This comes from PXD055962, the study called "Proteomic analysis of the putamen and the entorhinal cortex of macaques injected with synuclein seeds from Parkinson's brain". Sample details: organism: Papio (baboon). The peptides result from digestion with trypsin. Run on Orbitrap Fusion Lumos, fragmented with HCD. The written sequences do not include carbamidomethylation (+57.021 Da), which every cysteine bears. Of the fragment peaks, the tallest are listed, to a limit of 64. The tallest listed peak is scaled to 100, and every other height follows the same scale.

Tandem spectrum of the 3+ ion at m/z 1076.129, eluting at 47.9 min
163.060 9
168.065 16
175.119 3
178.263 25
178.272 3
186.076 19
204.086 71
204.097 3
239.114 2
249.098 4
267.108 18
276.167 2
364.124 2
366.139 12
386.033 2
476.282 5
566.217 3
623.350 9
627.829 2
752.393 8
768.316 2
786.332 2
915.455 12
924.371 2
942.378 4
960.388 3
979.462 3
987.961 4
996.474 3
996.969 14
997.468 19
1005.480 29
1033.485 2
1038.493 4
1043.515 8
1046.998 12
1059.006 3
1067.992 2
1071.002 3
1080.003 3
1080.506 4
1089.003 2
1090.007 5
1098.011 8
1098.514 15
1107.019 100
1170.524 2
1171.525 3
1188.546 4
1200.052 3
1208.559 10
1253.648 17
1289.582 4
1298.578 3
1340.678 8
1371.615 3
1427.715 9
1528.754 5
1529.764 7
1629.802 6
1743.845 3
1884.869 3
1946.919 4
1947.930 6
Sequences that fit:
1. HEN[+1216.4229]TTSSPIQYEFSLTR (confidence 90%)
Molecular formula: C133H208N26O66 | Matched intensity: 67% | Cleavages seen: 13 of 16 | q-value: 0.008 | From protein: Thy-1 membrane glycoprotein (THY1, A0A096N7S0) | Location: 40-56 | Order not fixed by the main ion series: H1-E2, P8-I9, S14-L15
Matched peaks:
mz,ion
168.07,oxonium HexNAc-2H2O
175.12,y1
186.08,oxonium HexNAc-H2O
204.09,oxonium HexNAc
239.11,a2
249.10,b2-H2O
267.11,b2
276.17,y2
364.12,b3-NH3
366.14,oxonium HexHexNAc
476.28,y4
566.22,b5-NH3
623.35,y5
752.39,y6
915.46,y7
1005.48,Y0 2+
1043.52,y8
1107.02,Y1 2+
1208.56,Y2 2+
1253.65,y10
1289.58,Y3 2+
1340.68,y11
1427.72,y12
1528.75,y13
1529.76,y13 13C
1629.80,y14
1743.85,y15